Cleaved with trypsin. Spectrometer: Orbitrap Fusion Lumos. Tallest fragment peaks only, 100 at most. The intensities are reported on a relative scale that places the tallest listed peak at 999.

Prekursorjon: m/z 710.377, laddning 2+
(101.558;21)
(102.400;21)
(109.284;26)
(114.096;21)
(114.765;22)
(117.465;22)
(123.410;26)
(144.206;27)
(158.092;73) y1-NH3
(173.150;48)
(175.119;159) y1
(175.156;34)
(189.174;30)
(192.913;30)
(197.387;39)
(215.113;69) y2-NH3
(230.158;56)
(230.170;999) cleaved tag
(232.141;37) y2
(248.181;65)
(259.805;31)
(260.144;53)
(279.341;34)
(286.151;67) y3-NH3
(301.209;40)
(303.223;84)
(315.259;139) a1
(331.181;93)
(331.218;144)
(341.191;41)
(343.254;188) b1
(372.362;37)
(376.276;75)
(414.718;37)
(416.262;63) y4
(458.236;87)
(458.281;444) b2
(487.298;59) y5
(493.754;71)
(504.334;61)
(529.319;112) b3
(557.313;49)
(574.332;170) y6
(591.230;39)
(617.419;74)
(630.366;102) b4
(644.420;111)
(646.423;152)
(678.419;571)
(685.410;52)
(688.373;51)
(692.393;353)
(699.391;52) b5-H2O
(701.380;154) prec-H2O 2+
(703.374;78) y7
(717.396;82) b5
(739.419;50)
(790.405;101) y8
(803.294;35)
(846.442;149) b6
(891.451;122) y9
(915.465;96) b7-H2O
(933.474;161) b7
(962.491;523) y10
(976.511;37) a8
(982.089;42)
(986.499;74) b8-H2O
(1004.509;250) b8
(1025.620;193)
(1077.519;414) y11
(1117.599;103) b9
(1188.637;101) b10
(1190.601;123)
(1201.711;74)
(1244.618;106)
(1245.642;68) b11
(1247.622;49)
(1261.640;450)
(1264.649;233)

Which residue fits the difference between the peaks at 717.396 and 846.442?
They sit 129.046 apart, and that matches glutamate (E) (residue mass 129.043).

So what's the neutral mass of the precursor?
It comes to 1418.739 Da, via (m/z − 1.00728) × 2.

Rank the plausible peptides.
#1 [+229.1629]-IDATSESALAGR	highly likely, 90%

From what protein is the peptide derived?
Protein disulfide-isomerase A4 (PDIA4, A0A8I3RYV6), residues 117 to 128 (not unique: other genes encoding it, 4).

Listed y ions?
y1, y2, y4, y5, y6, y7, y8, y9, y10 and y11.

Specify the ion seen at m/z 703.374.
The ion y7 accounts for m/z 703.374: the last 7 residues (ESALAGR), charge 1+.